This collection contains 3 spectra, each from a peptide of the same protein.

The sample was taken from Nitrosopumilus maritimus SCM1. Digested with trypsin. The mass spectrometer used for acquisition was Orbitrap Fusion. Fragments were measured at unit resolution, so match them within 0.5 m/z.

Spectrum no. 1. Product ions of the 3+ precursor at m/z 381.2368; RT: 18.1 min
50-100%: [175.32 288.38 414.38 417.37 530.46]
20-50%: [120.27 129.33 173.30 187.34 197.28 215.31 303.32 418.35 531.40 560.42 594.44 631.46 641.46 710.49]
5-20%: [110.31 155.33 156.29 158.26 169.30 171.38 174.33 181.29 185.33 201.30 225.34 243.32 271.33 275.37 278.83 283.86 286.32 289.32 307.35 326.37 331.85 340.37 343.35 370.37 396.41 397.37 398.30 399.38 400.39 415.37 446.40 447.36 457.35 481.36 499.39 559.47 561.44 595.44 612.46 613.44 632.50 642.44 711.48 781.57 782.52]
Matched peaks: y1 at 175.32 | y2-NH3 at 271.33 | y2 at 288.38 | b3-NH3 at 326.37 | b3 at 343.35 | b4-H2O at 396.41 | y3-H2O at 399.38 | b4 at 414.38 | b4 iso1 at 415.37 | y3 at 417.37 | y3 iso1 at 418.35 | y4 at 530.46 | y4 iso1 at 531.40 | b6-H2O at 594.44 | b6 at 612.46 | y5 at 631.46 | y5 iso1 at 632.50
Match: KTIAPTLELR - high, 99%

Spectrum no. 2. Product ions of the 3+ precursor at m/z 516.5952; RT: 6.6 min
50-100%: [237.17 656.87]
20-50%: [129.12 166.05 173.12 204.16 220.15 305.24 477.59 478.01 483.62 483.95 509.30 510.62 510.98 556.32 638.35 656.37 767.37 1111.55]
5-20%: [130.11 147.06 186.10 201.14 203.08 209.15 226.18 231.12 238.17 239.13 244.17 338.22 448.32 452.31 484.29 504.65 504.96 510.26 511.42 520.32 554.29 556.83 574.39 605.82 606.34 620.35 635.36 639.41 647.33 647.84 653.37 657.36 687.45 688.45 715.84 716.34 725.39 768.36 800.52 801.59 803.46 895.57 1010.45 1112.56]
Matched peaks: y1-H2O at 129.12 | y1 at 147.06 | y2-H2O at 186.10 | y2 at 204.16 | a2 at 209.15 | b2 at 237.17 | y3 at 305.24 | b3 at 338.22 | y8++ at 448.32 | y4 at 452.31 | y13+++ at 483.62 | y5 at 509.30 | y5 iso1 at 510.26 | precursor-H2O+++ at 510.98 | y10++ at 556.32 | y11++ at 605.82 | y6-H2O at 620.35 | b6-H2O at 635.36 | y6 at 638.35 | y6 iso1 at 639.41 | y12-H2O++ at 647.33 | b6 at 653.37 | y12++ at 656.37 | y13-H2O++ at 715.84 | y7 at 767.37 | y7 iso1 at 768.36 | y8 at 895.57 | y9 at 1010.45 | y10 at 1111.55 | y10 iso1 at 1112.56
Match: VHTVTDKEEGFTGK - high, 99%

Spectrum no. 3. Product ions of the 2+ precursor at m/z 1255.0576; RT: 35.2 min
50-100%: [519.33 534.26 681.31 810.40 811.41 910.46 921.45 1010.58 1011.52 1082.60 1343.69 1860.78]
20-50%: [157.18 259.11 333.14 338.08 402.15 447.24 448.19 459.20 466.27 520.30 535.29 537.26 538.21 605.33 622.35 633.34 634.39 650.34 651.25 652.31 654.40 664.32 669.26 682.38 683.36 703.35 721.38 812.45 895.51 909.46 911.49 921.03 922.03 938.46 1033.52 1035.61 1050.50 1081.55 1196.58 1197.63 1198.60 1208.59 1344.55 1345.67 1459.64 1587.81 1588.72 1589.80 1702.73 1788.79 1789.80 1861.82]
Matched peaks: a2 at 157.18 | y2-NH3 at 259.11 | y3 at 333.14 | a5 at 402.15 | y4 at 447.24 | a6 at 459.20 | y5 at 534.26 | a7 at 622.35 | b7-NH3 at 633.34 | b7 at 650.34 | y6-NH3 at 664.32 | y6 at 681.31 | y6 iso1 at 682.38 | b8-H2O at 703.35 | b8 at 721.38 | y7 at 810.40 | y8 at 909.46 | y9 at 1010.58 | y9 iso1 at 1011.52 | b11-H2O at 1033.52 | y10 at 1081.55 | y11 at 1196.58 | y12 at 1343.69 | y12 iso1 at 1344.55 | y14 at 1587.81 | y16 at 1788.79
Match: AISGTGYASNEDFDATVEFSNGEK - high, 99%

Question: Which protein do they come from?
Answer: Uncharacterized protein (Nmar_0478, A9A188).

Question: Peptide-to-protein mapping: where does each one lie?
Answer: AISGTGYASNEDFDATVEFSNGEK (255-278), VHTVTDKEEGFTGK (295-308), KTIAPTLELR (410-419).

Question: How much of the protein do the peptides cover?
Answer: Covered: 48 of 543 residues = 9%.